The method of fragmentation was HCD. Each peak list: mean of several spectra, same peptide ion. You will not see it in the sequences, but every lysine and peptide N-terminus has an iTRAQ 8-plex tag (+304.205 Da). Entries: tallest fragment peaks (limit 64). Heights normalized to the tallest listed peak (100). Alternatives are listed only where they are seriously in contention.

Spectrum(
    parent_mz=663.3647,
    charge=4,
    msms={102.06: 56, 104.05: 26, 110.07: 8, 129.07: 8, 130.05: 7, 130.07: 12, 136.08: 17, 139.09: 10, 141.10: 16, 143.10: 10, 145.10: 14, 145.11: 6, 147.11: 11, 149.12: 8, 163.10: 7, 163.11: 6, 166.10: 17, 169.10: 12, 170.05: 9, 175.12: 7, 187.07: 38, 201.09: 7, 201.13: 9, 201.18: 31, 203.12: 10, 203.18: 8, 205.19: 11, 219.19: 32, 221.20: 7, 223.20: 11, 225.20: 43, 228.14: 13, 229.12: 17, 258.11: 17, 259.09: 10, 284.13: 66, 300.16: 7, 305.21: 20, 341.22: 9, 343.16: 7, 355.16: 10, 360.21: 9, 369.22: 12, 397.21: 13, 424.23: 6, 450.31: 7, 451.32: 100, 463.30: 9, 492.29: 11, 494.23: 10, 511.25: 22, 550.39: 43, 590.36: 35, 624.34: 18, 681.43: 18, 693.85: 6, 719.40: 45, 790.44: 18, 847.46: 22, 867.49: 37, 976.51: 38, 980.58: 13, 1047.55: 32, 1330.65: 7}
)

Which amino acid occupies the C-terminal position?
The residue is lysine (K).

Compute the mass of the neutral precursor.
Result 2649.430 Da; calc: (m/z − 1.00728) × 4.

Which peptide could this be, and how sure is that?
WVEAGEAPADINLLGEMVK, 0.99

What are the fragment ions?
{"451.32": "y1", "550.39": "y2", "681.43": "y3", "341.22": "y3^2", "867.49": "y5", "980.58": "y6", "590.36": "b2", "719.40": "b3", "790.44": "b4", "847.46": "b5", "976.51": "b6", "1047.55": "b7", "1330.65": "b10", "463.30": "a1", "258.11": "internal EAG", "284.13": "internal PAD", "300.16": "internal VEA", "343.16": "internal DIN", "355.16": "internal GEAP", "397.21": "internal PADI", "511.25": "internal PADIN", "624.34": "internal PADINL", "102.06": "immonium E", "104.05": "immonium M", "305.21": "cleaved tag"}